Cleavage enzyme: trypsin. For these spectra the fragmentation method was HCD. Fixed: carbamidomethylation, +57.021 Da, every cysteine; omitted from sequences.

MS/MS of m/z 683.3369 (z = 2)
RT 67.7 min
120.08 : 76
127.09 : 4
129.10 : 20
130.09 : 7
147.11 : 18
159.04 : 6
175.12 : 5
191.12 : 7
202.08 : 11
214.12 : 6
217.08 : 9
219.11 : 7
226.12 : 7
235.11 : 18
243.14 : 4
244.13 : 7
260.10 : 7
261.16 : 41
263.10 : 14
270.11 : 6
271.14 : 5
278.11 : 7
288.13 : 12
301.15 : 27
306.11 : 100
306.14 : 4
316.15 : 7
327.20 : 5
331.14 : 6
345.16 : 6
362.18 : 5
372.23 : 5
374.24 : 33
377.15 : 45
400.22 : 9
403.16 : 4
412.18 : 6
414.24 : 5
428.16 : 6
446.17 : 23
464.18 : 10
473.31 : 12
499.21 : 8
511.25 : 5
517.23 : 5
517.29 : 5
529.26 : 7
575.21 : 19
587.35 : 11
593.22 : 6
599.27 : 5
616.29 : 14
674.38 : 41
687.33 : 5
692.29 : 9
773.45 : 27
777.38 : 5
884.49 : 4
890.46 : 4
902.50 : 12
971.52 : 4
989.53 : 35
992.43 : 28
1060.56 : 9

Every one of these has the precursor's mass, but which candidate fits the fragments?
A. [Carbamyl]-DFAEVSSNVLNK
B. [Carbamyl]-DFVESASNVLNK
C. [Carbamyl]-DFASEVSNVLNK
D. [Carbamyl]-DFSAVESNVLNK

[Carbamyl]-DFASEVSNVLNK, listed as C.

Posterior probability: 0.99
Fragment assignments: 120.08: imm. F; 129.10: y1-H2O; 130.09: y1-NH3; 147.11: y1; 159.04: b1; 191.12: int FA-CO; 202.08: int SN; 214.12: int NV; 217.08: int SE; 219.11: int FA; 243.14: y2-H2O; 244.13: y2-NH3; 261.16: y2; 278.11: a2; 288.13: int FAS-H2O; 301.15: int VSN; 306.11: b2; 306.14: int FAS; 316.15: int SEV; 327.20: int NVL; 374.24: y3; 377.15: b3; 400.22: int VSNV; 414.24: int SNVL; 446.17: b4-H2O; 464.18: b4; 473.31: y4; 575.21: b5-H2O; 587.35: y5; 593.22: b5; 674.38: y6; 692.29: b6; 773.45: y7; 884.49: y8-H2O; 902.50: y8; 971.52: y9-H2O; 989.53: y9; 992.43: b9; 1060.56: y10